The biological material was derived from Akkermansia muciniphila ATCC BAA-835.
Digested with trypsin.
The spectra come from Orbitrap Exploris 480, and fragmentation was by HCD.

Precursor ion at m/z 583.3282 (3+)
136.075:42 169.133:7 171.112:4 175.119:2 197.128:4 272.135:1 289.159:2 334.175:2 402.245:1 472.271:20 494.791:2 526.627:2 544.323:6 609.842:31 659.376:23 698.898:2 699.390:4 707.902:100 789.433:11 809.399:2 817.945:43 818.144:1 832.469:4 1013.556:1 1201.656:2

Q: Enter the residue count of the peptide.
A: The peptide is 16 residues long.

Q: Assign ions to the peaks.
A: 175.119 [y1], 289.159 [y3], 402.245 [y4], 832.469 [y8], 494.791 [y9++], 544.323 [y10++], 609.842 [y11++], 659.376 [y12++], 707.902 [y13++], 472.271 [y13+++], 789.433 [y14++], 526.627 [y14+++], 817.945 [y15++], 171.112 [b2], 334.175 [b3], 1013.556 [b9], 272.135 [y3-NH3], 1201.656 [y11-NH3], 698.898 [y13-H2O++], 699.390 [y13-NH3++], 169.133 [internal PV-CO], 197.128 [internal PV], 136.075 [Imm-Y]

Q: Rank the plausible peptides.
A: IGYPVMVRPSFVLGGR
Probability: 0.99